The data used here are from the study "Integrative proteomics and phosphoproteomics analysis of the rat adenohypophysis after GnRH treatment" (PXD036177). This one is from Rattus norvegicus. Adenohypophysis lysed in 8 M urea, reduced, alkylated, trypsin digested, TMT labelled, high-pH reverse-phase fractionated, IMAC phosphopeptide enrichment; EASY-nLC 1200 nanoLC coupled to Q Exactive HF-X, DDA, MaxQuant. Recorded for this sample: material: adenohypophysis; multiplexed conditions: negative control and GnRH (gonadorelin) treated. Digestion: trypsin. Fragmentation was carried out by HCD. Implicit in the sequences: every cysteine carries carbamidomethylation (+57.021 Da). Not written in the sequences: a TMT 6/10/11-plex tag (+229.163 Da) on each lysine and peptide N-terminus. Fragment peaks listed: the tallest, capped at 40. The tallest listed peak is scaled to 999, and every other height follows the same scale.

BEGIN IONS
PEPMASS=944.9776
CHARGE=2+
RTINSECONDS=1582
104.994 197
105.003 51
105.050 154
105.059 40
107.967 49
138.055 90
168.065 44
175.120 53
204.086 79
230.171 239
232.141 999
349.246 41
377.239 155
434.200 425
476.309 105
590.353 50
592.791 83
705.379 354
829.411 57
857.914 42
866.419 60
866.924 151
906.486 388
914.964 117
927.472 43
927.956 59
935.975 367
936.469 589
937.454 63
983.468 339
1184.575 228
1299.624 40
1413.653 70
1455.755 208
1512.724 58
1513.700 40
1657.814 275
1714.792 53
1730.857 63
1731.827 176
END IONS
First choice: FVNDYDKDSDGR, probability 99%
Theoretical neutral mass: 1887.9369 Da
Precursor mass error: +2.0 ppm
Bond coverage: 8 of 11
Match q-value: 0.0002
Taxon: Rattus norvegicus
Precursor neutral mass: 1887.941 Da
Order not fixed by the main ion series: Y5-D6, K7-D8, S9-D10
Matched peaks: 175.120 -> y1, 230.171 -> cleaved tag, 232.141 -> y2, 349.246 -> a1, 377.239 -> b1, 434.200 -> y4, 476.309 -> b2, 590.353 -> b3, 592.791 -> y8^2, 705.379 -> b4, 829.411 -> b10^2, 857.914 -> b11^2, 906.486 -> y6, 935.975 -> precursor-18^2, 936.469 -> precursor-17^2, 983.468 -> b6, 1184.575 -> y8, 1413.653 -> y10, 1455.755 -> b8, 1512.724 -> y11, 1657.814 -> b10